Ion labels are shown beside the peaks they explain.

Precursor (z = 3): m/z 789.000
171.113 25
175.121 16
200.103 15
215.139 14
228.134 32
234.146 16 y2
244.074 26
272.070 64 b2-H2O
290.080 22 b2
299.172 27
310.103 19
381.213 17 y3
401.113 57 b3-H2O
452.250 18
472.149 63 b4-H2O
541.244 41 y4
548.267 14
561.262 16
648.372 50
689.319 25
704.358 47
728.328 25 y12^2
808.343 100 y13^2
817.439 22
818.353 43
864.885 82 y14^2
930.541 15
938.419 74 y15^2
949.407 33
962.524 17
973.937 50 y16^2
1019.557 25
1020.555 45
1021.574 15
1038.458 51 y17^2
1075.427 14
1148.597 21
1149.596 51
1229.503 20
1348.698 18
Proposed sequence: EC[+57.0215]EAFIC[+57.0215]NC[+57.0215]DRNAAIC[+57.0215]FSK - 99%
Chemical formula: C96H149N29O33S4
Monoisotopic mass: 2363.9755 Da
Share of listed intensity explained: 49%
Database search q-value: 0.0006
Protein match: Phospholipase A2 (PLA2G1B, P04054)
Location: 112-130
Organism: Homo sapiens
Precursor neutral mass: 2363.978 Da
Order taken from the database: E1-C2, N8-I15, S18-K19
Another precursor seems to contribute: INAQEGNSLPVSAFK [z=2] - b2 228.134, b3 299.172, y4 452.250, y6 648.372, y9 962.524, y10 1019.557, y11 1148.597

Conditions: The proteins were cleaved with trypsin.